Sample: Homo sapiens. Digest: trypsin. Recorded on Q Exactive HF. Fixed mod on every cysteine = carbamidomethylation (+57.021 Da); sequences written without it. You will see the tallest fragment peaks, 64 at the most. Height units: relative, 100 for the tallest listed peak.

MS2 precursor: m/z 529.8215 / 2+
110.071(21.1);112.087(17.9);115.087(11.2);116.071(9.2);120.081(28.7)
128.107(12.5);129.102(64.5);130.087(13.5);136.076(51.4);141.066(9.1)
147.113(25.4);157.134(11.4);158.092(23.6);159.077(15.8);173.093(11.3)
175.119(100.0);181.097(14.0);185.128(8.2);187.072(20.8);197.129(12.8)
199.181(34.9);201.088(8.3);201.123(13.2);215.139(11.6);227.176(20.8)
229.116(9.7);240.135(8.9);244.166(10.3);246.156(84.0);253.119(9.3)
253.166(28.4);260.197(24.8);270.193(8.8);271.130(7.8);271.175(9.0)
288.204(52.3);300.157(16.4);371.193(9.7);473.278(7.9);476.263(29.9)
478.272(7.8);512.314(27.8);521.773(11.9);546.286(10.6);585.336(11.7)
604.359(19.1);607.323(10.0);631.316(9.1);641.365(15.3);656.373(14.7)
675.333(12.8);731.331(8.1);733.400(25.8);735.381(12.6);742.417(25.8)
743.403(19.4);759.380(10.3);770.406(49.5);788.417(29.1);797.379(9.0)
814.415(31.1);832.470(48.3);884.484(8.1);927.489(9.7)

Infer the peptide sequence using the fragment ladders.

Charge 2+ and m/z 529.8215 put the neutral mass of the precursor at 1057.628 Da.

y series, C-terminal residue first, counted from water plus a proton (19.018):
y1 175.119: +156.101 = R
y 476.263: +301.144 = a gap (residues unknown)
y 604.359: +128.096 = K
y 733.400: +129.041 = E
y 832.470: +99.070 = V
Delta mass, final y ion to intact peptide (MH+): 226.17 = perhaps L/I + L/I

What the steps support is [226.17]VEK[301.144]R; they leave the rest open.

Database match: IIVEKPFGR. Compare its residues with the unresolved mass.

II weighs 226.168, for the gap of 226.17.
PFG weighs 301.143, for the gap of 301.144.
Peptide mass: 1057.628 Da (calculated).

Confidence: 0.99
Identified fragments:
  175.119 y1
  476.263 y4
  604.359 y5
  733.400 y6
  832.470 y7
  473.278 y8^2+
  227.176 b2
  158.092 y1-NH3
  199.181 a2
  112.087 R-NH3 immonium
  120.081 F immonium